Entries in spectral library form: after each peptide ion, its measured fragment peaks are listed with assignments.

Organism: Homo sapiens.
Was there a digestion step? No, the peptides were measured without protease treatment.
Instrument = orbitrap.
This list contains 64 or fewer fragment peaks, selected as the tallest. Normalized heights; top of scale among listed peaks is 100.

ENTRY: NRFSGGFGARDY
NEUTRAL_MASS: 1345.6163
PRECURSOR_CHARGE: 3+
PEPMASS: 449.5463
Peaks
101.07 <7> [int. GA-CO] 104.05 <2> 118.09 <8> 120.08 <97> [imm. F] 129.07 <3> [int. GA]
129.10 <16> 132.10 <6> 136.08 <13> [imm. Y] 141.10 <6> 147.11 <3>
155.08 <6> 157.10 <6> 157.13 <6> 161.09 <12> 169.10 <7>
169.13 <12> 175.11 <17> 177.10 <7> 183.15 <2> 187.14 <8>
191.12 <6> 197.13 <3> 209.25 <9> 219.11 <6> 219.13 <7>
231.08 <2> 241.16 <2> 246.15 <7> 249.16 <3> 268.14 <2>
285.17 <2> [int. GAR] 323.17 <20> 357.21 <3> 383.17 <2> 400.19 <3> [int. GARD]
413.75 <3> 418.20 <11> 453.21 <11> [y3] 505.25 <2> [b4] 510.23 <2>
519.29 <12> 524.25 <12> [y4] 538.22 <3> 541.28 <17> 554.25 <3>
562.27 <4> [b5] 563.78 <2> 574.27 <3> [b11-H2O++] 581.27 <100> [y5] 590.33 <3>
591.30 <16> [a6] 619.30 <85> [b6] 621.30 <7> 637.29 <11> 638.34 <3>
658.41 <4> 683.34 <3> 721.44 <3> 728.34 <5> [y6] 738.37 <4> [a7]
766.36 <3> [b7] 776.00 <2> 897.56 <13> 1059.57 <6>
END
How sure: 0.99